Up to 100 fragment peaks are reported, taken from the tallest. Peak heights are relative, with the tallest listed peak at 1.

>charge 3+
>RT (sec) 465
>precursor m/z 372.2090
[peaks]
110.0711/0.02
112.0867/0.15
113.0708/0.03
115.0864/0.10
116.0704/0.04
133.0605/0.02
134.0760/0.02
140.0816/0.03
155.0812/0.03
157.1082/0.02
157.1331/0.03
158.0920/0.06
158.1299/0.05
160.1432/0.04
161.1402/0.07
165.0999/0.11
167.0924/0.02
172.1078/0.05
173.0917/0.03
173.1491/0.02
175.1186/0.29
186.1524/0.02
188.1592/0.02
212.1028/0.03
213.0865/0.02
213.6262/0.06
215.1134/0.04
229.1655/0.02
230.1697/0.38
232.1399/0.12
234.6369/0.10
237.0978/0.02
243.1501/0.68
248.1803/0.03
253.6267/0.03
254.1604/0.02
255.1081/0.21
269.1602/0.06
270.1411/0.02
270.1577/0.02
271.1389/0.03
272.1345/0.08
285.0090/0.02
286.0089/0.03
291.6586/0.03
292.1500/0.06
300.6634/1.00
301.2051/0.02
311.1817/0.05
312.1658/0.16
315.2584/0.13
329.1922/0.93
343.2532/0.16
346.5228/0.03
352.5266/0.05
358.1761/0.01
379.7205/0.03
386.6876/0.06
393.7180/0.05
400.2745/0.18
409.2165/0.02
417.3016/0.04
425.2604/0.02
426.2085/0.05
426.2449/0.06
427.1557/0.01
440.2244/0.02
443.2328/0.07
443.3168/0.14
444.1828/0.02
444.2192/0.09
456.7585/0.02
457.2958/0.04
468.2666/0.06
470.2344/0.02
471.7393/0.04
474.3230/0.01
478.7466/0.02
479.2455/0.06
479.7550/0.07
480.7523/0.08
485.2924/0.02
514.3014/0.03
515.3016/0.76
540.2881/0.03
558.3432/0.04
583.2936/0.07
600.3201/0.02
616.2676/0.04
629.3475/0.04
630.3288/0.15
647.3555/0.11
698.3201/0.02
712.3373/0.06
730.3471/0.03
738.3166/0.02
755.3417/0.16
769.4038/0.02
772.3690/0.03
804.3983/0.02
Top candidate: (+229.16)-IGDDRPGR
Assignment confidence: almost certain
Next best: none
Chemical formula: C43[13C]4H80N15[15N]O15; Error: -3.8 ppm; Bonds covered: 7 of 7; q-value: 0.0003; Protein: Small nuclear ribonucleoprotein G (CTHT_0074540, G0SI53); Residues: 75-82; Precursor neutral mass: 1113.605 Da; Residues whose order the peaks leave open: none
Identified fragments:
- 112.0867: Imm-R-NH3
- 155.0812: internal-PG
- 157.1082: y1-H2O
- 158.0920: y1-NH3
- 165.0999: y3++
- 175.1186: y1
- 215.1134: y2-NH3
- 230.1697: whole tag
- 232.1399: y2
- 234.6369: y4-NH3++
- 243.1501: y4++
- 254.1604: internal-RP
- 272.1345: internal-DR
- 291.6586: y5-H2O++
- 292.1500: y5-NH3++
- 300.6634: y5++
- 311.1817: y3-H2O
- 312.1658: y3-NH3
- 315.2584: a1
- 329.1922: y3
- 343.2532: b1
- 358.1761: y6++
- 386.6876: y7++
- 393.7180: b5++
- 400.2745: b2
- 426.2085: internal-DRPG
- 444.1828: internal-GDDR
- 468.2666: y4-NH3
- 485.2924: y4
- 515.3016: b3
- 583.2936: y5-NH3
- 600.3201: y5
- 630.3288: b4
- 698.3201: y6-NH3
- 755.3417: y7-NH3
- 769.4038: b5-NH3
- 772.3690: y7

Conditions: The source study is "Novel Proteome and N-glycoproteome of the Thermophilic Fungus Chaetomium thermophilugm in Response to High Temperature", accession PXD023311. The sample was prepared from Thermochaetoides thermophila. Experimental condition: strain: CGMCC 3.17990; material: mycelium; medium: CCM medium; time: 3 days growth; temperature: 30, 50 and 55 °C mixed in one TMT set; fraction: 12. Digestion of the proteins employed trypsin. Instrument and fragmentation method: Q Exactive Plus, HCD.